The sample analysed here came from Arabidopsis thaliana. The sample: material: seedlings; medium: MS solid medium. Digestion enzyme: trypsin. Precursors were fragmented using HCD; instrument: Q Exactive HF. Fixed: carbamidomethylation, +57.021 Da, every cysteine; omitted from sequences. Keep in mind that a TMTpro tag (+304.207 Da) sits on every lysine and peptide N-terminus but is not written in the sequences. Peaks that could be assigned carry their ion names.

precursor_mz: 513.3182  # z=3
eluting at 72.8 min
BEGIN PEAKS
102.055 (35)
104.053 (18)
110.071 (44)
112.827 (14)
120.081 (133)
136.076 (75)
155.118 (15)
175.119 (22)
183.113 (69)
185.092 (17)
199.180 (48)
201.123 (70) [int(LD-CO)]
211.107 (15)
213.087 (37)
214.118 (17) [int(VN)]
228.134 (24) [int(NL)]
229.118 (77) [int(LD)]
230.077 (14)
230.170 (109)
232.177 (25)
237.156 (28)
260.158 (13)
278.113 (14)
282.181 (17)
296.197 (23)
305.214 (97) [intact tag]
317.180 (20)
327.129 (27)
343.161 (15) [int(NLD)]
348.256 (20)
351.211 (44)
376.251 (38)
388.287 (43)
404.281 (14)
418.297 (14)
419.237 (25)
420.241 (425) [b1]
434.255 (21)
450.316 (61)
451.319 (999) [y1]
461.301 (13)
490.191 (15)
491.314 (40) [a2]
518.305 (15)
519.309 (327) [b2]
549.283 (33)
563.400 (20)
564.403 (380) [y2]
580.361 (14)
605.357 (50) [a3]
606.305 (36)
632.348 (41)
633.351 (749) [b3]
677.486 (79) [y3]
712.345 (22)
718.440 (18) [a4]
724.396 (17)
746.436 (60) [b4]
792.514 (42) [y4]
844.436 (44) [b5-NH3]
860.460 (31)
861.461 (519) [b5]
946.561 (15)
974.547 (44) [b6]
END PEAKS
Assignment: DVNLDLIK (confidence 99%)
Mods: only the fixed ones; Precursor error: -2.9 ppm; Explained intensity: 75%; Measured neutral mass: 1536.933 Da